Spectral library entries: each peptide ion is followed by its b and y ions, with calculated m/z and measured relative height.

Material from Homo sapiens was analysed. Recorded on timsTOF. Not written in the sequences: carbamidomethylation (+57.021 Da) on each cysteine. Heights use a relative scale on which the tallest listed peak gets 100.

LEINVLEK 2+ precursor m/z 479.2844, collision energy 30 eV
389.239 100 y3
470.261 40 b4
488.308 42 y4
569.329 73 b5
602.351 25 y5
715.435 62 y6
844.477 56 y7

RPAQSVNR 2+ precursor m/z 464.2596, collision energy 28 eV
289.162 90 y2
325.198 55 b3
453.257 19 b4
475.262 64 y4
540.289 73 b5
603.321 79 y5
639.357 43 b6
674.358 51 y6
753.400 63 b7
771.411 100 y7

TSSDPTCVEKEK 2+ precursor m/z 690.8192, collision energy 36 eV
276.119 26 b3
276.155 20 y2
391.146 53 b4
404.250 50 y3
488.199 55 b5
533.293 84 y4
589.246 43 b6
632.361 66 y5
749.277 19 b7
792.392 39 y6
848.345 30 b8
893.440 24 y7
977.388 16 b9
990.492 100 y8
1105.483 24 b10
1105.519 40 y9
1192.551 38 y10
1234.526 7 b11
1279.583 14 y11

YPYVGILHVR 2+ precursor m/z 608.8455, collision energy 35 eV
261.123 99 b2
411.246 58 y3
424.187 50 b3
523.255 40 b4
524.330 75 y4
637.414 75 y5
694.436 72 y6
793.504 100 y7
956.568 42 y8

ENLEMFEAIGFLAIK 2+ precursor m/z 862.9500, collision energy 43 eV
444.318 94 y4
591.386 66 y5
648.408 94 y6
761.492 100 y7
832.529 56 y8
961.572 92 y9

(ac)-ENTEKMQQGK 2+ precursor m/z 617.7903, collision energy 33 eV
332.193 70 y3
387.151 75 b3
516.194 79 b4
591.292 100 y5
719.387 10 y6
848.429 40 y7
949.477 39 y8
1088.468 32 b9

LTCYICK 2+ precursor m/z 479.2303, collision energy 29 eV
307.143 63 y2
420.228 80 y3
538.233 100 b4
583.291 56 y4
743.321 42 y5
844.369 50 y6